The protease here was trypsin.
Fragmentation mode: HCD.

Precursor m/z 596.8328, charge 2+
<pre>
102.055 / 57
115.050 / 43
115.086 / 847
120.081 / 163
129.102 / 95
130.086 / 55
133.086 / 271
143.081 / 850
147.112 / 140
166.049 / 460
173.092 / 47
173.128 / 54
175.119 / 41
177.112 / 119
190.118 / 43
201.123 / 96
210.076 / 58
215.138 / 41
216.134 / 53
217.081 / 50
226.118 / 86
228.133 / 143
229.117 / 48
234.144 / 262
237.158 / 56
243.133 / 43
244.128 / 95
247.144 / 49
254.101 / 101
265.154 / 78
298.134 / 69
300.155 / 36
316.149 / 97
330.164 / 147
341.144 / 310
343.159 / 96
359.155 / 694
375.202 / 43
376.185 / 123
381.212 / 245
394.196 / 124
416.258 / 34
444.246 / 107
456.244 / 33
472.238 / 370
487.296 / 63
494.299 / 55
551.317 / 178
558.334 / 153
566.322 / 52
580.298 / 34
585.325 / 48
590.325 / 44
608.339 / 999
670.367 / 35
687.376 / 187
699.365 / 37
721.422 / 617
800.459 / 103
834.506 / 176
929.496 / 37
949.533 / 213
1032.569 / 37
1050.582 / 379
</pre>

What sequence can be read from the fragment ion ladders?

With a charge of 2+, the precursor at m/z 596.8328 amounts to 1191.651 Da as a neutral molecule.

The y series is read from the C-terminus and starts from water plus a proton (19.018):
y1 147.112: +128.094 = K
y2 234.144: +87.032 = S
y3 381.212: +147.068 = F
y4 494.299: +113.087 = L/I
y5 551.317: +57.018 = G
y6 608.339: +57.022 = G
y7 721.422: +113.083 = L/I
y8 834.506: +113.084 = L/I
y9 949.533: +115.027 = D
y10 1050.582: +101.049 = T
Taking the last y ion from MH+ leaves 142.08 = perhaps A + A

b series, read from the N-terminus, starting from a proton (1.007):
b 143.081: +142.074 = perhaps A + A
b 244.128: +101.047 = T
b 359.155: +115.027 = D
b 472.238: +113.083 = L/I
b 585.325: +113.087 = L/I
b 699.365: +114.040 = perhaps N, or G + G

Sequence with mass gaps: [142.074]TDLLGGLFSK. L stands for leucine or isoleucine, which have the same mass.

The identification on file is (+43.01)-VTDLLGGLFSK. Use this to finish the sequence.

- (+43.01)-V: calculated 142.074, observed 142.074
The peptide's calculated mass is 1191.650 Da.

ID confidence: 0.99
Assignments: internal-GG 115.050, a1 115.086, Imm-F 120.081, y1-H2O 129.102, y1-NH3 130.086, b1 143.081, y1 147.112, internal-DL-CO 201.123, a2 216.134, internal-TD 217.081, b2-H2O 226.118, internal-LGG 228.133, internal-DL 229.117, y2 234.144, b2 244.128, internal-TDL 330.164, b3-H2O 341.144, b3 359.155, internal-GGLF 375.202, y3 381.212, a4 444.246, b4 472.238, y4 494.299, y5 551.317, b5 585.325, y6-H2O 590.325, y6 608.339, b7 699.365, y7 721.422, y8 834.506, y9 949.533, y10-H2O 1032.569, y10 1050.582